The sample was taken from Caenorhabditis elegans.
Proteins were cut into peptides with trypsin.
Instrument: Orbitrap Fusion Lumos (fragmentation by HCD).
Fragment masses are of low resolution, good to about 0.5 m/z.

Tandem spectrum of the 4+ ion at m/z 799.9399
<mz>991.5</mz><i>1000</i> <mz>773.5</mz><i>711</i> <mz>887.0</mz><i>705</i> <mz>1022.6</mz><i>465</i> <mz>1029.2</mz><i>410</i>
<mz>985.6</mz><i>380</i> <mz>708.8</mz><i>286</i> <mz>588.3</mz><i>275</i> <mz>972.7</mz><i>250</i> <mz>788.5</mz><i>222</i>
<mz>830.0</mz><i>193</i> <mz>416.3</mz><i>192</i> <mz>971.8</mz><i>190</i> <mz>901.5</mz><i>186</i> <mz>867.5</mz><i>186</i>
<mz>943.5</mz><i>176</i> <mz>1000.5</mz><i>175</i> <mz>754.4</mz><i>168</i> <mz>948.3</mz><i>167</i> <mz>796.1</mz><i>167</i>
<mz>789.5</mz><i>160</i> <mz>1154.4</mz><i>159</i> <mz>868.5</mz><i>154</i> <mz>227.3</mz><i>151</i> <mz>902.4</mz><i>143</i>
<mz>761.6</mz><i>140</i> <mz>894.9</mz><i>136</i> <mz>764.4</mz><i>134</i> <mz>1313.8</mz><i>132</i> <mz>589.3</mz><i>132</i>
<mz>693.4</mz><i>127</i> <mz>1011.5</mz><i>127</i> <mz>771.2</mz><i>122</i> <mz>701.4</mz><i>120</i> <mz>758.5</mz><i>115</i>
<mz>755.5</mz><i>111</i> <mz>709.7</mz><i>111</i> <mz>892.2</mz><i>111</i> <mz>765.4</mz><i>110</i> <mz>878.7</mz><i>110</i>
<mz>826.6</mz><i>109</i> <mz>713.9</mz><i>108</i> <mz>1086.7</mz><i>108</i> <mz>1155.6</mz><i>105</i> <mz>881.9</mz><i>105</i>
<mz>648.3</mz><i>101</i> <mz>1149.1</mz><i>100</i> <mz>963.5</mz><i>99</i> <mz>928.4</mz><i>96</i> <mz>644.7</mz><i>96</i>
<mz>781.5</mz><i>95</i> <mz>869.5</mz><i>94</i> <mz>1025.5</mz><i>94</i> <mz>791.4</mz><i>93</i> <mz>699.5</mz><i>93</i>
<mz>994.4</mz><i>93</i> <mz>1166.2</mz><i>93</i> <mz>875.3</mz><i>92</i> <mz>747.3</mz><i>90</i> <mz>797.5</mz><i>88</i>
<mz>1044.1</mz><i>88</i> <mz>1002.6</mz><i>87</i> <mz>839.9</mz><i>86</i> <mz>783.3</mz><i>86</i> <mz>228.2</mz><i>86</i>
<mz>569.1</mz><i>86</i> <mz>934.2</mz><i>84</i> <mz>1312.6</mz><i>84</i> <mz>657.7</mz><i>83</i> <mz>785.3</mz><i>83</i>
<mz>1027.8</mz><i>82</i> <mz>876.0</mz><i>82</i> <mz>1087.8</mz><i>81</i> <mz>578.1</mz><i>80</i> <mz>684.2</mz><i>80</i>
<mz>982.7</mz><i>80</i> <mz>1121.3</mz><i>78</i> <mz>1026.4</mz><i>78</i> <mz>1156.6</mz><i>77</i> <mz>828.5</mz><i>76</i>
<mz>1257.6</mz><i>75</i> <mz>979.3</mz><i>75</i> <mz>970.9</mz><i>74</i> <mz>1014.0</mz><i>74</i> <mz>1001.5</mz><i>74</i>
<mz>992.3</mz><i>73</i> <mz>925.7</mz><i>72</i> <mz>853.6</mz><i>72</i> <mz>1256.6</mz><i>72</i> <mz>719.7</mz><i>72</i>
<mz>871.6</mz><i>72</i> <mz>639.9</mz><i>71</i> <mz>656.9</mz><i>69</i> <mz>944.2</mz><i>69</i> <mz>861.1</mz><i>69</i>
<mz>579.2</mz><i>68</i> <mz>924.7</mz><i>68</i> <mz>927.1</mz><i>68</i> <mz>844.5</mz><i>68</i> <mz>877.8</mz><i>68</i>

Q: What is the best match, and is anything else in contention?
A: {"ILEERILGTETGINLEETGKVLSIGDGIAR": "99%"}

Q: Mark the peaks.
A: 416.3 [y4] | 588.3 [y6] | 589.3 [y6 iso1] | 656.9 [b12++] | 701.4 [y7] | 754.4 [b6] | 788.5 [y8] | 867.5 [b7] | 901.5 [y9] | 924.7 [b8] | 943.5 [y18++] | 971.8 [y19++] | 1000.5 [y10] | 1001.5 [y10 iso1] | 1025.5 [b9] | 1026.4 [b9 iso1] | 1086.7 [y21++] | 1149.1 [b21++] | 1312.6 [b12]

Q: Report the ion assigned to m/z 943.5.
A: The peak at m/z 943.5 comes from y18++, that is, the last 18 residues (INLEETGKVLSIGDGIAR), charge 2+.